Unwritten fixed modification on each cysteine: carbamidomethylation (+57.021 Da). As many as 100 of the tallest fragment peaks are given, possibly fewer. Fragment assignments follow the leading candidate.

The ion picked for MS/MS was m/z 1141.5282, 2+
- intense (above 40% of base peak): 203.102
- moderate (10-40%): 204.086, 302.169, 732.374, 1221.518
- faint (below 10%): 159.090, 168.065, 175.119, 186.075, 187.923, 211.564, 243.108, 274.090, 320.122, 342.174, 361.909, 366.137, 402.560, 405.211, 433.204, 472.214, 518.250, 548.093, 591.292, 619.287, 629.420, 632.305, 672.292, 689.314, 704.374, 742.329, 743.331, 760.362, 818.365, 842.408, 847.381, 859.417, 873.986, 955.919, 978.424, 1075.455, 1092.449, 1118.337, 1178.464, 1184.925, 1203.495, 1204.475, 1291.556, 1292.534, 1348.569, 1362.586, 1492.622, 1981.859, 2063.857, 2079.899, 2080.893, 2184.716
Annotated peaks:
203.102  y2
302.169  y3
320.122  b3
433.204  b4
619.287  b5
732.374  b6
847.381  b7
978.424  b8
1221.518  b10
1492.622  b13
2079.899  b19
859.417  y9-H2O
1075.455  b9-NH3
1203.495  b10-H2O
1204.475  b10-NH3
405.211  a4
591.292  a5
704.374  a6
243.108  int(NGA)
342.174  int(VNGA)
472.214  int(DGLW)
159.090  imm(W)
2080.893  b19 iso1
Plausible peptides:
- FDGLWIDMNEPSSFVNGAVPS, probability 90%
Molecular formula: C103H148N24O33S | Bonds covered: 10 of 20 | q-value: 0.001 | Protein: Sucrase-isomaltase, intestinal (Mgam, A0A571BF69) | Precursor neutral mass: 2281.042 Da | Termini: one end was not made by the enzyme | Order not shown by the fragments: F1-G3, N9-E10, P11-S13, F14-A18, P20-S21

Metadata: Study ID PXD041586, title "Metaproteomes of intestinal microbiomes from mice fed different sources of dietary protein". Recorded for this sample: strain: C57BL/6J; material: feces; treatment: 20% casein protein diet. Peptides were generated by digestion with trypsin. Instrument = Q Exactive HF; fragmentation = HCD.